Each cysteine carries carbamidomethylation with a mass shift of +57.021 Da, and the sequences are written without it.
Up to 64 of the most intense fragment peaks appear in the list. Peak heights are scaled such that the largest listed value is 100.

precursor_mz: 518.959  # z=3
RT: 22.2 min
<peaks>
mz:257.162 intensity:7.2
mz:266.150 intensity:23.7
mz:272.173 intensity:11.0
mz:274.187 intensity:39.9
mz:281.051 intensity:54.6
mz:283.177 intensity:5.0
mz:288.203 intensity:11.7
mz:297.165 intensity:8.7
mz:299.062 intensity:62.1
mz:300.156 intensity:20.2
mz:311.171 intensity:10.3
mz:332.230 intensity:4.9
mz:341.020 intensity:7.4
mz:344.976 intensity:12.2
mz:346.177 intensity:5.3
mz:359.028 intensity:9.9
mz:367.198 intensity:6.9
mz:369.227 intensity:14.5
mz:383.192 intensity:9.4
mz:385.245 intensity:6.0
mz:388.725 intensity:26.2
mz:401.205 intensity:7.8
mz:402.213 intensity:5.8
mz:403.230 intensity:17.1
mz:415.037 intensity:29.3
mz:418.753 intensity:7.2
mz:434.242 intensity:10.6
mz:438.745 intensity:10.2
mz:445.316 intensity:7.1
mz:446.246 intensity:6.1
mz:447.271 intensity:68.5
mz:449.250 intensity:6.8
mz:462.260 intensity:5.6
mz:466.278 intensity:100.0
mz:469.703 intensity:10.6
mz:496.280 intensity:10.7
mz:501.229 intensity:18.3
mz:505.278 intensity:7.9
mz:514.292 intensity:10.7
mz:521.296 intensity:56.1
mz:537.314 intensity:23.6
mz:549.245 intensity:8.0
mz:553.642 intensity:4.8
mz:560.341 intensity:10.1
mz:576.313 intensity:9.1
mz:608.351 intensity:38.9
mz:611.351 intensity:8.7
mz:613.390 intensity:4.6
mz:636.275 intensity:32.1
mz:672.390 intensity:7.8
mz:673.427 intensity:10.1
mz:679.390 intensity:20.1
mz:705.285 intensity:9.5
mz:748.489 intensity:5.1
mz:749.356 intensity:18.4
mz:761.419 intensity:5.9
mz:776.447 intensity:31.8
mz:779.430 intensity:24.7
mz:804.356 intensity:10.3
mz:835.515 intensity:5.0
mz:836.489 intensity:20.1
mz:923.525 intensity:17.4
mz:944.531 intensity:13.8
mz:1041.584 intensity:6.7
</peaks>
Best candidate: IADITPPAPAAAPPPR
Confidence: 98%
Close rivals: none found
PTMs: none
Molecular formula: C71H115N19O20
Backbone bonds with an ion: 10 of 15
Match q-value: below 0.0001
Protein match: General secretory system II protein E, N-terminal domain protein (MXAN_1090, Q1DDC3)
Species: Myxococcus xanthus
Neutral mass: 1553.855 Da
Matched peaks:
272.17 → y2
369.23 → y3
466.28 → y4
537.31 → y5
608.35 → y6
679.39 → y7
776.45 → y8
388.73 → y8^2
944.53 → y10
1041.58 → y11
521.30 → y11^2
300.16 → b3
514.29 → b5
779.43 → b8
449.25 → y4-NH3
496.28 → b5-H2O
761.42 → b8-H2O
266.15 → int PPA
311.17 → int APAA
367.20 → int TPPA
401.21 → int ADIT
434.24 → int PPAPA
505.28 → int PPAPAA
Probable co-eluting peptide: KNEMDSVISNMER (3+), giving y4 549.25, y5 636.28, b6 705.29, b7 804.36

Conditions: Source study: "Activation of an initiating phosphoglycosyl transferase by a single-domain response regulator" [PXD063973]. The sample was sourced from Myxococcus xanthus DK 1622. Recorded for this sample: strain: DK1622 background; material: cells. The protein sample was treated with trypsin for digestion. MS/MS on Orbitrap Exploris 480, fragmentation by HCD.